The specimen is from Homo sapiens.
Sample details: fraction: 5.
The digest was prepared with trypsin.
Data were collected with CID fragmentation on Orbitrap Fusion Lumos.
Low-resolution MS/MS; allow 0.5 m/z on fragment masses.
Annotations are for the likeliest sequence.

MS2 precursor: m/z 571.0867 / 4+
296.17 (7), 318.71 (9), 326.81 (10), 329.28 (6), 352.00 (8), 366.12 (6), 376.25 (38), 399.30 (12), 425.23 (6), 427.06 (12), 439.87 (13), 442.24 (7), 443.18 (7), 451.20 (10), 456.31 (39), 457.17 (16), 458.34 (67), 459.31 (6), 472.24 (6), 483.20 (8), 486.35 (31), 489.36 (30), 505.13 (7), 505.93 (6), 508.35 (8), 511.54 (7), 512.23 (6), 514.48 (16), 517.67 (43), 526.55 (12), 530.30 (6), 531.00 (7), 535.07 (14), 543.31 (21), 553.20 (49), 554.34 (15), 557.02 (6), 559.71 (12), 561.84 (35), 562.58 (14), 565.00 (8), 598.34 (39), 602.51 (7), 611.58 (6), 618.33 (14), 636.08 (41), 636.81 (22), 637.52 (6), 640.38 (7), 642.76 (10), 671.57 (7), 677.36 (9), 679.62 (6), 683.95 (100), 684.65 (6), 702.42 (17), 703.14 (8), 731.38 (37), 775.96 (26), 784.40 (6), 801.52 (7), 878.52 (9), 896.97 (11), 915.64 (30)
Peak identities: 376.25 y1 +K[TMT6plex] | 489.36 y2 +L | 602.51 y3 +L | 915.64 y6 +PSE | 458.34 y6++ | 636.81 y7++ +K[TMT6plex] | 702.42 y8++ +M | 517.67 y9+++ +F | 618.33 b4 | 731.38 b5 +I | 878.52 b6 +F | 439.87 b6++ | 683.95 b8++ +MK[TMT6plex] | 896.97 b12++ | 801.52 y5-NH3 | 543.31 b3-H2O | 775.96 b10++ or y9++
Potential peptides: {"[TMT6plex]-AMEGIFMK[TMT6plex]PSELLK[TMT6plex]": "almost certain, 99%"}
Elemental formula: C96[13C]12H180N19[15N]3O26S2
Calculated mass: 2280.3194 Da
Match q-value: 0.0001
Protein match: Stromal cell-derived factor 2 (SDF2, Q99470)
Protein positions: 190-203
Taxon: Homo sapiens
Measured neutral mass: 2280.318 Da
Order not shown by the fragments: A1-G4, P9-E11